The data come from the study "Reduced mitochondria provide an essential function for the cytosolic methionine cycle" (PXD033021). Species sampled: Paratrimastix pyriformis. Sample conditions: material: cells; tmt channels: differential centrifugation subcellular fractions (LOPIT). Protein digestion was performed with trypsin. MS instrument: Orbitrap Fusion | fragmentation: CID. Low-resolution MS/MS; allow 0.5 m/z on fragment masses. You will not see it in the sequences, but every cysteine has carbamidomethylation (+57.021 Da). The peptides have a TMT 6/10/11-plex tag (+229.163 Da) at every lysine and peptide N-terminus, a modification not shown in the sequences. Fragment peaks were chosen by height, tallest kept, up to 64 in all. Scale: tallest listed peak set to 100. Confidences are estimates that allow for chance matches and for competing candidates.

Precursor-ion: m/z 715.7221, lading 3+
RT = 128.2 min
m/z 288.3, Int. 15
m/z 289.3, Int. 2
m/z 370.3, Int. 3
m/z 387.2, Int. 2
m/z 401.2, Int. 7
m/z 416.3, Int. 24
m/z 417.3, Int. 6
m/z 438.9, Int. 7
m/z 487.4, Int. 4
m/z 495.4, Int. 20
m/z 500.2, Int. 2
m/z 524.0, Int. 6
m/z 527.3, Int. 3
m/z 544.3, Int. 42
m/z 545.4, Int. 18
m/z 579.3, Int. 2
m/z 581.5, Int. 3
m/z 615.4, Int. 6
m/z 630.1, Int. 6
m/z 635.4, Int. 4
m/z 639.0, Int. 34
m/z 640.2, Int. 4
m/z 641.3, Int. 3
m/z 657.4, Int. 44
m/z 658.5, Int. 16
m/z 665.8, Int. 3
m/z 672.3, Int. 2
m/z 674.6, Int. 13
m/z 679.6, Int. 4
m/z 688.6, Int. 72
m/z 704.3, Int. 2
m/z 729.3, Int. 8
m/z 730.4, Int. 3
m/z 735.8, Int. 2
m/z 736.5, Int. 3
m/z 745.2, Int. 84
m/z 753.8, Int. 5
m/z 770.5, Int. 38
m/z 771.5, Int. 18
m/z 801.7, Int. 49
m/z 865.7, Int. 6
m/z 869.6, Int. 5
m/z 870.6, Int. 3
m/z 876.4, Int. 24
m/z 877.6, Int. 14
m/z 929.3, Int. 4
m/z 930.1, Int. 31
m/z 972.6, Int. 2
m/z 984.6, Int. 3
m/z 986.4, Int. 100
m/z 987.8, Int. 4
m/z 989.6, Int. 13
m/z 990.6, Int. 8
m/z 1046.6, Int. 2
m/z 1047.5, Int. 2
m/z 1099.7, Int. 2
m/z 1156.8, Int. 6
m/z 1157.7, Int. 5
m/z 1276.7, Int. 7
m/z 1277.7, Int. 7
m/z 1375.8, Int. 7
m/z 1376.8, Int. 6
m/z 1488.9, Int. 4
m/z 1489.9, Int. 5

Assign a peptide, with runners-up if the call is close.
QEQGGFLGDDVILQQIR
Estimated confidence: very high
Other possibilities: none

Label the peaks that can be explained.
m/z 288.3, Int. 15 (y2)
m/z 289.3, Int. 2 (unassigned)
m/z 370.3, Int. 3 (unassigned)
m/z 387.2, Int. 2 (unassigned)
m/z 401.2, Int. 7 (unassigned)
m/z 416.3, Int. 24 (y3)
m/z 417.3, Int. 6 (y3 M+1)
m/z 438.9, Int. 7 (unassigned)
m/z 487.4, Int. 4 (b2)
m/z 495.4, Int. 20 (b7^2)
m/z 500.2, Int. 2 (unassigned)
m/z 524.0, Int. 6 (b8^2)
m/z 527.3, Int. 3 (y4-NH3)
m/z 544.3, Int. 42 (y4)
m/z 545.4, Int. 18 (y4 M+1)
m/z 579.3, Int. 2 (unassigned)
m/z 581.5, Int. 3 (b9^2)
m/z 615.4, Int. 6 (b3)
m/z 630.1, Int. 6 (unassigned)
m/z 635.4, Int. 4 (y11^2)
m/z 639.0, Int. 34 (b10^2)
m/z 640.2, Int. 4 (unassigned)
m/z 641.3, Int. 3 (unassigned)
m/z 657.4, Int. 44 (y5)
m/z 658.5, Int. 16 (y5 M+1)
m/z 665.8, Int. 3 (unassigned)
m/z 672.3, Int. 2 (b4)
m/z 674.6, Int. 13 (unassigned)
m/z 679.6, Int. 4 (unassigned)
m/z 688.6, Int. 72 (b11^2)
m/z 704.3, Int. 2 (unassigned)
m/z 729.3, Int. 8 (b5)
m/z 730.4, Int. 3 (b5 M+1)
m/z 735.8, Int. 2 (unassigned)
m/z 736.5, Int. 3 (unassigned)
m/z 745.2, Int. 84 (b12^2)
m/z 753.8, Int. 5 (unassigned)
m/z 770.5, Int. 38 (y6)
m/z 771.5, Int. 18 (y6 M+1)
m/z 801.7, Int. 49 (b13^2)
m/z 865.7, Int. 6 (b14^2)
m/z 869.6, Int. 5 (y7)
m/z 870.6, Int. 3 (y7 M+1)
m/z 876.4, Int. 24 (b6)
m/z 877.6, Int. 14 (b6 M+1)
m/z 929.3, Int. 4 (unassigned)
m/z 930.1, Int. 31 (unassigned)
m/z 972.6, Int. 2 (b7-NH3)
m/z 984.6, Int. 3 (y8)
m/z 986.4, Int. 100 (b16^2)
m/z 987.8, Int. 4 (unassigned)
m/z 989.6, Int. 13 (b7)
m/z 990.6, Int. 8 (b7 M+1)
m/z 1046.6, Int. 2 (b8)
m/z 1047.5, Int. 2 (unassigned)
m/z 1099.7, Int. 2 (y9)
m/z 1156.8, Int. 6 (y10)
m/z 1157.7, Int. 5 (y10 M+1)
m/z 1276.7, Int. 7 (b10)
m/z 1277.7, Int. 7 (b10 M+1)
m/z 1375.8, Int. 7 (b11)
m/z 1376.8, Int. 6 (b11 M+1)
m/z 1488.9, Int. 4 (b12)
m/z 1489.9, Int. 5 (unassigned)

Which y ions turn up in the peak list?
y2, y3, y4, y5, y6, y7, y8, y9, y10 and y11.

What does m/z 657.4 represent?
m/z 657.4 is assigned as y5, that is, the last 5 residues (LQQIR), charge 1+.